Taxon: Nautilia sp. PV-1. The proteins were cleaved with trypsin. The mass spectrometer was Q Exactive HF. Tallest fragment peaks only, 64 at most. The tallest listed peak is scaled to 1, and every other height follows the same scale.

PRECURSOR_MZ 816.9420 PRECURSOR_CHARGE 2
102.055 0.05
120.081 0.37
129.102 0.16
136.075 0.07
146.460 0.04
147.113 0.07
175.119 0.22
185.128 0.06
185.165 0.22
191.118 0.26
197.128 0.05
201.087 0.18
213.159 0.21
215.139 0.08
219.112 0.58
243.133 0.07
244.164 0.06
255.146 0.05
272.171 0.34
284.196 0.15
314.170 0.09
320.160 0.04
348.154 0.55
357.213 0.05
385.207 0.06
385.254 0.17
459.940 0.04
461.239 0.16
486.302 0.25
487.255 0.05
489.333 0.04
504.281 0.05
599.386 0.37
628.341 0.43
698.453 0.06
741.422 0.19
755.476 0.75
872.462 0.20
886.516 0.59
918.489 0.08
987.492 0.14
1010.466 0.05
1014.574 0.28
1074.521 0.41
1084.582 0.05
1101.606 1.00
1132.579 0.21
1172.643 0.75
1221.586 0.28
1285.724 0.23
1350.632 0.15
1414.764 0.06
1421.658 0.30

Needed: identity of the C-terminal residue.
R, that is, arginine.

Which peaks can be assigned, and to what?
175.119: y1 +R, 272.171: y2 +P, 385.254: y3 +L, 486.302: y4 +T, 599.386: y5 +L, 698.453: y6 +V, 755.476: y7 +G, 886.516: y8 +M, 1014.574: y9 +Q, 1101.606: y10 +S, 1172.643: y11 +A, 1285.724: y12 +L, 1414.764: y13 +E, 219.112: b2 +FA, 348.154: b3 +E, 461.239: b4 +L, 255.146: y2-NH3, 1084.582: y10-NH3, 191.118: a2, 320.160: a3, 185.128: internal LA, 185.165: internal VL-CO, 197.128: internal LT-H2O, 201.087: internal AE, 213.159: internal VL, 215.139: internal LT, 243.133: internal EL, 314.170: internal AEL, 385.207: internal AELA, 102.055: imm. E, 120.081: imm. F

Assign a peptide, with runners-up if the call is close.
FAELASQMGVLTLPR
Probability correct: 99%

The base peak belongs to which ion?
At m/z 1101.606 the ion is y10, which denotes the last 10 residues (SQMGVLTLPR), charge 1+.

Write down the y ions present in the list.
y1, y2, y3, y4, y5, y6, y7, y8, y9, y10, y11, y12 and y13.

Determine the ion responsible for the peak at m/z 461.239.
Ion: b4. m/z: 461.239. Corresponds to the first 4 residues (FAEL), charge 1+.

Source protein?
Rubrerythrin subfamily (NAMH_1225, B9L5I0, Nautilia profundicola), residues 192 to 206.